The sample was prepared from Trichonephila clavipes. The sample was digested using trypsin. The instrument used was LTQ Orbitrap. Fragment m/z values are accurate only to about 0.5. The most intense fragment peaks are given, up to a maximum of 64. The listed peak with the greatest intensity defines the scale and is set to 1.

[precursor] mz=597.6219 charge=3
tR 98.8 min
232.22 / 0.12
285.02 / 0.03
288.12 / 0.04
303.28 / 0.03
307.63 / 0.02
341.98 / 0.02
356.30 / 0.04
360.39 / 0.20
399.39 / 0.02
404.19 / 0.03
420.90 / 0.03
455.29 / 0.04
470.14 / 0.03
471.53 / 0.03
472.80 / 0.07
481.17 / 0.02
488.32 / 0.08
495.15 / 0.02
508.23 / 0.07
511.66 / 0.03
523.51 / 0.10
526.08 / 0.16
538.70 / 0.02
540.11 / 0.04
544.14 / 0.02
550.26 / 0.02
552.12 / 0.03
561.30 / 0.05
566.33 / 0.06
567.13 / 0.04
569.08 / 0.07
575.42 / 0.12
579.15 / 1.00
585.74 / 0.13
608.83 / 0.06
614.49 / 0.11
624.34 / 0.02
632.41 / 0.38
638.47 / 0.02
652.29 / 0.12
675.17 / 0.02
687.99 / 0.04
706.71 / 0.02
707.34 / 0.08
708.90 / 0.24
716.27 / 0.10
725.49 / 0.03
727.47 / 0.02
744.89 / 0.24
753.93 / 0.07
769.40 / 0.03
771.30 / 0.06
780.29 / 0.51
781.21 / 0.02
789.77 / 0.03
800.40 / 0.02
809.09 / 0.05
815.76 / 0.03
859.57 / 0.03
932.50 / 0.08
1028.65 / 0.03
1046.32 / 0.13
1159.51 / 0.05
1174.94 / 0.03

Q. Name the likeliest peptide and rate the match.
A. AAAAGGAGQGGYGGLGSQGAGR 0.99

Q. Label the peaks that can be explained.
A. 232.22 -> y2, 303.28 -> y3, 360.39 -> y4, 399.39 -> b6, 488.32 -> y5, 569.08 -> y13 2+, 575.42 -> y6, 608.83 -> b16 2+, 632.41 -> y7, 652.29 -> b17 2+ or y15-H2O 2+, 716.27 -> b18 2+ or y17-H2O 2+, 725.49 -> y17 2+, 727.47 -> y8-H2O, 744.89 -> b19 2+ or y18-H2O 2+, 753.93 -> y18 2+, 769.40 -> b11, 780.29 -> b20 2+, 809.09 -> b21 2+, 859.57 -> y10, 932.50 -> b12

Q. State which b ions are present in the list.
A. b6, b11, b12, b16, b20 and b21.

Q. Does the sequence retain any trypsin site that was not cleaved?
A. None present.